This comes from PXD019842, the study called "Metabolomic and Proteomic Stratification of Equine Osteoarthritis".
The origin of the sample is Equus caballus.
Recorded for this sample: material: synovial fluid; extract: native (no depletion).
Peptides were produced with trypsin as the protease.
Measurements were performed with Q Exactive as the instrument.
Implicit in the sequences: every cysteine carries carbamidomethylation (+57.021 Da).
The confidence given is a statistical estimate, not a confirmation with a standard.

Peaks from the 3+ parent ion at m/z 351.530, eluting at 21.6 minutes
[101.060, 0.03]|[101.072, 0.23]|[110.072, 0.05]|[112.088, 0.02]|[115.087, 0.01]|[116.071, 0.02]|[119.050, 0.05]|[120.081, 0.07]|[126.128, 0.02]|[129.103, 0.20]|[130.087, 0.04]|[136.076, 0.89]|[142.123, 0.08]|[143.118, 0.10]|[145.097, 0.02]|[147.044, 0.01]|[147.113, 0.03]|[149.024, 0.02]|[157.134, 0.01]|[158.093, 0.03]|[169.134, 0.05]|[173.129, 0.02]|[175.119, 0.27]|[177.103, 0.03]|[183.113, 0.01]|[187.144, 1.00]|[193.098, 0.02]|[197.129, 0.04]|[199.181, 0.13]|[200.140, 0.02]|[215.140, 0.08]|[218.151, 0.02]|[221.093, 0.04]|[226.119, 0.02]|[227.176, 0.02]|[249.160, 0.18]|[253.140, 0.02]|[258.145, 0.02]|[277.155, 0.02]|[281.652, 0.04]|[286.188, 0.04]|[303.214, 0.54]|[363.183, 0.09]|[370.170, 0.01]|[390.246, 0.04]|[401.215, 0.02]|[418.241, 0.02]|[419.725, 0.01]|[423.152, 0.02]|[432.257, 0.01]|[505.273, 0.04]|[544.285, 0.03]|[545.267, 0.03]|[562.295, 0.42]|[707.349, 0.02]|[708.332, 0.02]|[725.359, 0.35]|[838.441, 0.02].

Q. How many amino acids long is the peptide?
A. Length: 9 residues.

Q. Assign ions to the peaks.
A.
mz,ion
175.119,y1 +R
562.295,y5
281.652,y5++
725.359,y6 +Y
363.183,y6++
838.441,y7 +I
419.725,y7++
215.140,b2 +TL
158.093,y1-NH3
544.285,y5-H2O
545.267,y5-NH3
707.349,y6-H2O
708.332,y6-NH3
197.129,b2-H2O
187.144,a2
199.181,internal LI-CO
227.176,internal LI
249.160,internal IY-CO
277.155,internal IY
112.088,immonium R-NH3
136.076,immonium Y

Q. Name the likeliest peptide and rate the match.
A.
1. TLIYATNTR, 90%